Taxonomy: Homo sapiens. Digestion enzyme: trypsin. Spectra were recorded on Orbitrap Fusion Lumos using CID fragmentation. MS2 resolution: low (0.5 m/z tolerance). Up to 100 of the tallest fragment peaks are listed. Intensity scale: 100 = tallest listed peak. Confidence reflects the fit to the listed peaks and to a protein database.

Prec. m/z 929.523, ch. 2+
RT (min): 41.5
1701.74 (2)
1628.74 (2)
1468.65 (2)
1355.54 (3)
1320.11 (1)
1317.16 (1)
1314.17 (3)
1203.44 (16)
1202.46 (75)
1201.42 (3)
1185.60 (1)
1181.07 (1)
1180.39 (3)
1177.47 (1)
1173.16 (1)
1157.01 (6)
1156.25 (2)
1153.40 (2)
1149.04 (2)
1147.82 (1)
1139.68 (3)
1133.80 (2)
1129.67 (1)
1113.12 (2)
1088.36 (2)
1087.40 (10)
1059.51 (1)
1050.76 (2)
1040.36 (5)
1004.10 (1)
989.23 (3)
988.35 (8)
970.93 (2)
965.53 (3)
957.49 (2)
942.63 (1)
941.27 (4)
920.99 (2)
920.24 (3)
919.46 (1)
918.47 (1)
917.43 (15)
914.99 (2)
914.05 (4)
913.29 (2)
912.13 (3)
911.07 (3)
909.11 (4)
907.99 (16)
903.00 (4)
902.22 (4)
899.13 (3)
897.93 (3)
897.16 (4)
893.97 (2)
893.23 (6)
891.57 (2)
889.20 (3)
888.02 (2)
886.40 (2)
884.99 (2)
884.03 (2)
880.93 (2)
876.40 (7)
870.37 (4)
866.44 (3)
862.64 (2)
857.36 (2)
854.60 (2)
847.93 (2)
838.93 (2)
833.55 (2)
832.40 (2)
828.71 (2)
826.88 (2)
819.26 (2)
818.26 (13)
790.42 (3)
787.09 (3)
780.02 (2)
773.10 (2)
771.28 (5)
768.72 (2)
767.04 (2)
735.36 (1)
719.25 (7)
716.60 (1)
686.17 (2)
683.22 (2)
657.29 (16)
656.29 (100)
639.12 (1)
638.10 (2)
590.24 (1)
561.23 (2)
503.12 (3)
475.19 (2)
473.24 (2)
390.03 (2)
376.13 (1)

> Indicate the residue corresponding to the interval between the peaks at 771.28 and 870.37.
The observed gap, 99.09, agrees with the residue mass of valine (V), 99.07.

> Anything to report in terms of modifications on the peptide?
Yes, the peptide bears a TMT 6/10/11-plex tag on the N-terminus and carbamidomethylation on C1.

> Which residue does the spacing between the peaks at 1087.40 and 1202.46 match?
Gap 115.06: aspartate (D), residue mass 115.03.

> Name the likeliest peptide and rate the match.
* (tmt)-C(cam)LSEVVAVDPSILAR (prob. 0.99)

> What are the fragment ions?
390.03: b1, 503.12: b2, 656.29: y6, 657.29: y6 M+1, 719.25: b4, 771.28: y7, 790.42: a5, 818.26: b5, 819.26: b5 M+1, 870.37: y8, 917.43: b6, 918.47: b6 M+1, 988.35: b7, 989.23: b7 M+1, 1040.36: y10, 1087.40: b8, 1088.36: b8 M+1, 1202.46: b9, 1203.44: b9 M+1, 1355.54: y13, 1468.65: y14

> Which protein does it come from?
Nipped-B-like protein (NIPBL, Q6KC79), residues 1795 to 1809.

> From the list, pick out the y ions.
y6, y7, y8, y10, y13 and y14.

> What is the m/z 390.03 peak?
The signal at m/z 390.03 is annotated b1: the first residue (C), charge 1+.